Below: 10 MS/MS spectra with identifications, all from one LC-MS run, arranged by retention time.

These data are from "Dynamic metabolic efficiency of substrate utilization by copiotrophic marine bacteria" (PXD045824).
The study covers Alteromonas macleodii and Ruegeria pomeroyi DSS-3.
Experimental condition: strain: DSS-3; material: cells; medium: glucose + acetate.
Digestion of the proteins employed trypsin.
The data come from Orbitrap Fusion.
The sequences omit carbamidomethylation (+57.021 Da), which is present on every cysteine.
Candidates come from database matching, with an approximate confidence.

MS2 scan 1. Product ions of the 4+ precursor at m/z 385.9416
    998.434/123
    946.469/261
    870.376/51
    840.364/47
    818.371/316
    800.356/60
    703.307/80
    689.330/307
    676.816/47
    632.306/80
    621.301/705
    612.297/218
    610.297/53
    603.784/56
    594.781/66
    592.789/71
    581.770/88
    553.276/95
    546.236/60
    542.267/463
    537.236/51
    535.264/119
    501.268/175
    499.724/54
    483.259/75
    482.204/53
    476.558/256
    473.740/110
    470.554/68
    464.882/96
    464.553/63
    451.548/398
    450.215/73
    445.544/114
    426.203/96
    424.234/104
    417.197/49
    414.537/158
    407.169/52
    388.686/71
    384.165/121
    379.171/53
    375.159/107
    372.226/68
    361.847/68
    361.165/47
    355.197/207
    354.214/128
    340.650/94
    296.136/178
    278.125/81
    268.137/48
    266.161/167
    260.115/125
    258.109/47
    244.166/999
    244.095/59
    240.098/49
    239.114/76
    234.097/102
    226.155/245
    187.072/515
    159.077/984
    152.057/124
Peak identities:
  159.077 int. GT
  187.072 int. GE
  226.155 y2-H2O
  239.114 int. TH
  240.098 int. EQ-H2O
  244.095 int. GEG
  244.166 y2
  258.109 int. EQ
  266.161 int. HK
  278.125 int. GTH-H2O
  296.136 int. GTH
  354.214 y3-H2O
  355.197 y3-NH3
  361.847 y9+++
  372.226 y3
  414.537 y11+++
  424.234 int. GTHK
  473.740 y8++
  476.558 y13+++
  483.259 y4-H2O
  501.268 y4
  542.267 y9++
  592.789 y10++
  612.297 y11-H2O++
  621.301 y11++
  632.306 y5
  676.816 y12-H2O++
  689.330 y6
  800.356 y7-H2O
  818.371 y7
  946.469 y8
Matches:
1. IGEGTHKEGMEQPK, 99%
Modifications: none
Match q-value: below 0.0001
Species: Ruegeria pomeroyi

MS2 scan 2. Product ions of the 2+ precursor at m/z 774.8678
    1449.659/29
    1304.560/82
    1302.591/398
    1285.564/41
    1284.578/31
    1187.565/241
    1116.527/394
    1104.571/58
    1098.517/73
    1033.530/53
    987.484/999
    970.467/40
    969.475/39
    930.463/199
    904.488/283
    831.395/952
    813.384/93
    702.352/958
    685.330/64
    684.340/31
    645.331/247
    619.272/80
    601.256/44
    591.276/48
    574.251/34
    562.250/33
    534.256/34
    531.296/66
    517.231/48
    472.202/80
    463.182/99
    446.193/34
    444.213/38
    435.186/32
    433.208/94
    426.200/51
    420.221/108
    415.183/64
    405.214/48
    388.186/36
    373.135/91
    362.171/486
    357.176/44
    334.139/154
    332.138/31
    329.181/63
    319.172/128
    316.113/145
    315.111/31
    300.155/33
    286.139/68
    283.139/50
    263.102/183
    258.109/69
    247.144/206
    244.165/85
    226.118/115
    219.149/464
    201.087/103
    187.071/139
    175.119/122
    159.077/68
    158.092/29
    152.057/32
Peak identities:
  158.092 y1-NH3
  159.077 int. TG
  175.119 y1
  187.071 int. DA
  201.087 int. AE
  219.149 a2
  226.118 int. PQ
  247.144 b2
  258.109 int. AEG
  263.102 int. FD
  283.139 int. GPQ
  286.139 int. EGV
  316.113 int. DAE
  319.172 y3
  334.139 int. FDA
  357.176 int. AEGV
  362.171 b3
  373.135 int. DAEG
  405.214 a4
  415.183 int. EGVE
  420.221 y4
  433.208 b4
  463.182 int. FDAE
  534.256 a5
  562.250 b5
  591.276 a6
  601.256 b6-H2O
  619.272 b6
  645.331 y6
  684.340 y7-H2O
  685.330 y7-NH3
  702.352 y7
  813.384 y8-H2O
  831.395 y8
  930.463 y9
  969.475 y10-H2O
  970.467 y10-NH3
  987.484 y10
  1098.517 y11-H2O
  1116.527 y11
  1187.565 y12
  1284.578 y13-H2O
  1285.564 y13-NH3
  1302.591 y13
  1449.659 y14
Matches:
1. VFDAEGVEGPQTGSR, 99%
Modifications: none
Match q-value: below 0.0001
Species: Ruegeria pomeroyi
Apparently also in the isolation window: CGPQAEPPITYGTR/2 at m/z 773.87, with b3 315.111, y8 904.488, y9 1033.530, y10 1104.571

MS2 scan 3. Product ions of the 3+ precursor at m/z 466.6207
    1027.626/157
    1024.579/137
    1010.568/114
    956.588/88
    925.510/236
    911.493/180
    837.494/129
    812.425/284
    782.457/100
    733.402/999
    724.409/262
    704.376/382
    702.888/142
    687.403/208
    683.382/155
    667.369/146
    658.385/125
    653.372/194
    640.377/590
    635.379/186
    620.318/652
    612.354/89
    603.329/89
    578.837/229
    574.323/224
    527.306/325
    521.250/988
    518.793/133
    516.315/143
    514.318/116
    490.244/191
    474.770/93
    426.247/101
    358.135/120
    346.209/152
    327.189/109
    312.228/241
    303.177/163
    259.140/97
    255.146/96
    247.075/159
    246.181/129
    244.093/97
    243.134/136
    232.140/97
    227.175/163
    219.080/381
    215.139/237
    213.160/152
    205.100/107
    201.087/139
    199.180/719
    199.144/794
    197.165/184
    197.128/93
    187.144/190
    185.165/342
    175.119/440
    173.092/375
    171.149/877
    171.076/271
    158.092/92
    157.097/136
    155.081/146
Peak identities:
  246.181 y2
  514.318 y10++
  518.793 b10-NH3++
  527.306 b10++
  578.837 y11++
  635.379 y12++
  956.588 y9
  1027.626 y10
Matches:
1. KLEAGILRGDVVK, 90%
Modifications: none
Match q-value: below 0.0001
Species: Ruegeria pomeroyi
Apparently also in the isolation window: AENDQLAHELVR/3 at m/z 465.57, with y1 175.119, b2 201.087, y4 516.315, y5 653.372, y6 724.409, y7 837.494

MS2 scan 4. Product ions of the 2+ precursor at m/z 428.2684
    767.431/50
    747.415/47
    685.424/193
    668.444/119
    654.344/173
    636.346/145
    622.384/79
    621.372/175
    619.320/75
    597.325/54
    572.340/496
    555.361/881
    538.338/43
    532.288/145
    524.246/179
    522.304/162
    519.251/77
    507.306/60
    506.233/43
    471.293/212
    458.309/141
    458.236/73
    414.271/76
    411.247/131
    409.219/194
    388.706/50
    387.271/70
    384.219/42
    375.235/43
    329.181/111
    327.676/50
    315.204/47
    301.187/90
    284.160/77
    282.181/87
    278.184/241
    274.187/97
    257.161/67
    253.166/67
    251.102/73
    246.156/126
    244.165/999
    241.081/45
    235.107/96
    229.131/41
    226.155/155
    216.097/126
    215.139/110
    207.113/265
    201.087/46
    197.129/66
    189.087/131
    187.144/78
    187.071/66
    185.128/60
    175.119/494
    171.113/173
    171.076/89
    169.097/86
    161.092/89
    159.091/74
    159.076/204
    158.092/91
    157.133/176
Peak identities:
  171.113 b2
  216.097 int. TGG
  226.155 y2-H2O
  244.165 y2
  329.181 int. ITGG
  414.271 y4
  471.293 y5
  572.340 y6
  685.424 y7
Matches:
1. GLITGGLPK, 99%
Modifications: none
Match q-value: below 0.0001
Species: Ruegeria pomeroyi
Apparently also in the isolation window: TSLPALVR/2 at m/z 428.77, with y1 175.119, b2 189.087, y2 274.187, y3 387.271, y4 458.309, y5 555.361, y6 668.444

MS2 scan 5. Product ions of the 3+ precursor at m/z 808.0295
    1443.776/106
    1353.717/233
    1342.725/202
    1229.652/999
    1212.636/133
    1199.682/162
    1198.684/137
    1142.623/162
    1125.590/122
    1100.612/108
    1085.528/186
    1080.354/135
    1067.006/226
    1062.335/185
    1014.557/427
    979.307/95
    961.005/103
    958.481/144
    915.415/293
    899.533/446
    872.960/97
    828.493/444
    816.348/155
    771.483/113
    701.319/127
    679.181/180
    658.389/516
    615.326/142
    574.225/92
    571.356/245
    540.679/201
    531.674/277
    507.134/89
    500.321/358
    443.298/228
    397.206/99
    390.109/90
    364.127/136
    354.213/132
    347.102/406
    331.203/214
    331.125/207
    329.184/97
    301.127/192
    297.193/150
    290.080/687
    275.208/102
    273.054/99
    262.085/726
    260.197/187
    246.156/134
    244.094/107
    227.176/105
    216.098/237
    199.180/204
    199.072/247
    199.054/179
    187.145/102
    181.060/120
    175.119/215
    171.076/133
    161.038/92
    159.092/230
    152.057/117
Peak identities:
  159.092 immonium W
  216.098 int. NT
  244.094 int. QD
  262.085 a2
  275.208 y2
  290.080 b2
  297.193 int. PAK
  301.127 int. WN
  329.184 int. NTI
  331.125 int. SQD
  347.102 b3
  354.213 int. GPAK
  390.109 int. GCGD
  443.298 y4
  500.321 y5
  507.134 b4
  571.356 y6
  615.326 y13++
  658.389 y7
  679.181 b6
  771.483 y8
  828.493 y9
  899.533 y10
  958.481 y19++
  979.307 b8
  1014.557 y11
  1062.335 b9-H2O
  1067.006 y21++
  1080.354 b9
  1125.590 y12-NH3
  1142.623 y12
  1212.636 y13-NH3
  1229.652 y13
  1342.725 y14
  1443.776 y15
Matches:
1. CEGCGDWNTISQDAGLSAGPAKK, 99%
Modifications: only the fixed ones
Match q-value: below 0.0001
Species: Ruegeria pomeroyi

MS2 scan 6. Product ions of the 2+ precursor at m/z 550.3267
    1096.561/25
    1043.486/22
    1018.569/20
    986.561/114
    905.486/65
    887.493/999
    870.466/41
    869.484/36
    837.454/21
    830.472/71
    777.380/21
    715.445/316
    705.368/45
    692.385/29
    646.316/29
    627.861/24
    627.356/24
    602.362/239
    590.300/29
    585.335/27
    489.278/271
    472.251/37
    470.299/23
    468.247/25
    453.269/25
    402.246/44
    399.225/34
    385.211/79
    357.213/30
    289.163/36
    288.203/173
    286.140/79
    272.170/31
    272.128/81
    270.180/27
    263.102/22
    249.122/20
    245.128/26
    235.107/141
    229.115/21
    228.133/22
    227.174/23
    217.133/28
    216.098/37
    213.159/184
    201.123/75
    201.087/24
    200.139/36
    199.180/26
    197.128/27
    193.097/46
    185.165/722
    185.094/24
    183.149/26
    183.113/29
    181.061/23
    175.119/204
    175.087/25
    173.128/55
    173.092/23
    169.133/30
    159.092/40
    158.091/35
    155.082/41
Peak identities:
  158.091 y1-NH3
  173.128 int. LS-CO
  175.119 y1
  183.113 int. LS-H2O
  185.165 a2
  199.180 int. LL-CO
  200.139 int. LN-CO
  201.123 int. LS
  213.159 b2
  227.174 int. LL
  228.133 int. LN
  270.180 b3
  286.140 int. GDL
  289.163 y2
  357.213 a4
  385.211 b4
  399.225 int. GDLL
  402.246 y3
  472.251 y4-NH3
  489.278 y4
  585.335 y5-NH3
  602.362 y5
  715.445 y6
  830.472 y7
  869.484 y8-H2O
  870.466 y8-NH3
  887.493 y8
  986.561 y9
Matches:
1. LVGDLLSLNR, 99%
Modifications: none
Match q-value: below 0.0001
Species: Ruegeria pomeroyi

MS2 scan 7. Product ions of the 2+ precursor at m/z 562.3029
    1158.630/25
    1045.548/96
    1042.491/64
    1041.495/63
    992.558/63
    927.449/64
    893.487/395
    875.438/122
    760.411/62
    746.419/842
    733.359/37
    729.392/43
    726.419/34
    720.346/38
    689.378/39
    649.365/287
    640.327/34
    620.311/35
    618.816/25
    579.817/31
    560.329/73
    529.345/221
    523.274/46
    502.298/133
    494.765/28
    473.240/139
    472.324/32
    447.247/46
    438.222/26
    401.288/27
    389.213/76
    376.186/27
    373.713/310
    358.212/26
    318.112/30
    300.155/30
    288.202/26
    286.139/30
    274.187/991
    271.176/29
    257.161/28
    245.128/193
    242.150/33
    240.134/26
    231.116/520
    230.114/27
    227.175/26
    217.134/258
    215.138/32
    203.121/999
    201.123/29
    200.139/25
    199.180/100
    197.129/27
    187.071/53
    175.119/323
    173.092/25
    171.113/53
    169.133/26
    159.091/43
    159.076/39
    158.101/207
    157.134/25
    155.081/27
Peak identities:
  175.119 y1
  203.121 a2
  217.134 int. FP-CO
  231.116 b2
  245.128 int. FP
  257.161 y2-NH3
  274.187 y2
  358.212 int. PFL
  373.713 y6++
  376.186 int. FLD
  389.213 y3
  447.247 y7++
  473.240 int. PFLD
  502.298 y4
  649.365 y5
  729.392 y6-NH3
  746.419 y6
  893.487 y7
  992.558 y8
Matches:
1. MVFPFLDVR, 99%
Modifications: none
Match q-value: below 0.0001
Species: Ruegeria pomeroyi

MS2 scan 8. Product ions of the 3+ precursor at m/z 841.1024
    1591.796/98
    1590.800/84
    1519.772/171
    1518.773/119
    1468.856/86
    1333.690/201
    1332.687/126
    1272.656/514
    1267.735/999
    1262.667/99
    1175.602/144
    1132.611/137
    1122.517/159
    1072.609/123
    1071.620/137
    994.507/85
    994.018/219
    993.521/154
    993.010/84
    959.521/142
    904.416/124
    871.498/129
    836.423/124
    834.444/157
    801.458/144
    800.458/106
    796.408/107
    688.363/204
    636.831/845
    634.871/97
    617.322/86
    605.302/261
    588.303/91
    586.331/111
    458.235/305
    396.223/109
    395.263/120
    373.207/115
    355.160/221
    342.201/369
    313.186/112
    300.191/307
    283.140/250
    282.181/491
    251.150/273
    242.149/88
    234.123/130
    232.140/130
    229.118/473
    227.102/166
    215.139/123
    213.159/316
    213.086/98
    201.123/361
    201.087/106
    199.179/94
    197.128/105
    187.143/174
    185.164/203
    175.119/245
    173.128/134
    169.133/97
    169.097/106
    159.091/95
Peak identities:
  175.119 y1
  201.123 a2
  229.118 b2
  313.186 int. LQA
  342.201 b3
  586.331 y5
  588.303 y10++
  636.831 y11++
  836.423 y7
  1175.602 y10
  1272.656 y11
Matches:
1. DILLQALYDGFPPLESYPAKDR, 90%
Modifications: none
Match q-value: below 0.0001
Species: Ruegeria pomeroyi

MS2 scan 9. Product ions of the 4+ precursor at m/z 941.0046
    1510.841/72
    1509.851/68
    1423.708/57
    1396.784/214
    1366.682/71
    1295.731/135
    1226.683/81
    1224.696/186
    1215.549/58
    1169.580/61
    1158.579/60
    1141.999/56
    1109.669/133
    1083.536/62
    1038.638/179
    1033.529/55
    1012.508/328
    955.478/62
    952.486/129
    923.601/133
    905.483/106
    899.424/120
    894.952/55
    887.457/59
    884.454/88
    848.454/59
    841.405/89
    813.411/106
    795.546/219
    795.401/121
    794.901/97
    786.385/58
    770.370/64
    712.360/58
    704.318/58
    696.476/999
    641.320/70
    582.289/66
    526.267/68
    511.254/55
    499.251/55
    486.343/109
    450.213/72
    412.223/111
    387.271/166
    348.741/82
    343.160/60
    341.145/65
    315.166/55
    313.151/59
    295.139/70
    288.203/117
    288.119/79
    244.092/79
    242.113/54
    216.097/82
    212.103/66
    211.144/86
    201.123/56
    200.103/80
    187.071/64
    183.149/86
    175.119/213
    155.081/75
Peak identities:
  155.081 int. PG
  175.119 y1
  183.149 int. PI-CO
  187.071 int. AD
  200.103 int. AGA
  201.123 int. TV
  211.144 int. PI
  216.097 int. GSA
  242.113 int. PGS
  244.092 int. DQ
  288.119 int. TAD
  288.203 y2
  313.151 int. APGS
  315.166 int. GSAV
  343.160 int. DQV
  348.741 y6++
  387.271 y3
  486.343 y4
  499.251 int. PGSAVS
  696.476 y6
  712.360 b16++
  795.401 b8-H2O
  795.546 y7
  813.411 b8
  884.454 b9
  923.601 y8
  955.478 b22++
  1012.508 b11
  1038.638 y9
  1109.669 y10
  1224.696 y11
  1295.731 y12
  1396.784 y13
  1423.708 b16
  1509.851 y14
Matches:
1. GKNDGIDIAGAPGSAVSAAEAGTVAAITADADQVPIVVIR, 90%
Modifications: none
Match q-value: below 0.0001
Species: Ruegeria pomeroyi

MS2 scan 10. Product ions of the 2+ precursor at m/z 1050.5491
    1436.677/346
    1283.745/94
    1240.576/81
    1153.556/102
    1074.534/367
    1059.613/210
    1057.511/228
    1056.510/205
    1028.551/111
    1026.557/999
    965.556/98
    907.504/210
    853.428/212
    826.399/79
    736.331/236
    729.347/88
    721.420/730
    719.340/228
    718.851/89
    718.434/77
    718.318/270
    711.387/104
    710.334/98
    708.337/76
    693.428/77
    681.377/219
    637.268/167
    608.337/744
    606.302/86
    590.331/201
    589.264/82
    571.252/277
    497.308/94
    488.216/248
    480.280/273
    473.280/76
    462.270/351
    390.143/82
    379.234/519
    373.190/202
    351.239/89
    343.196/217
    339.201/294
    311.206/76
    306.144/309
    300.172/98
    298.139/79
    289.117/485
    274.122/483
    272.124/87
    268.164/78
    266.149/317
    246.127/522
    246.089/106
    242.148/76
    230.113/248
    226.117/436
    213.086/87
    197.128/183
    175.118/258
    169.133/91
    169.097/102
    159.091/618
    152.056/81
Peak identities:
  159.091 immonium W
  246.127 a2
  266.149 int. PPA
  274.122 b2
  306.144 y2
  339.201 int. PQL
  343.196 int. LTQ
  373.190 b3
  379.234 int. LPPA
  480.280 int. PPALT
  488.216 b4
  571.252 b5-H2O
  589.264 b5
  608.337 int. PPALTQ
  708.337 a6
  718.318 b6-H2O
  736.331 b6
  1026.557 y9
  1056.510 b9-H2O
  1057.511 b9-H2O M+1
  1074.534 b9
Matches:
1. CIVDTFPQLPPALTQIWT, 90%
Modifications: only the fixed ones
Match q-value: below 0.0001
Species: Ruegeria pomeroyi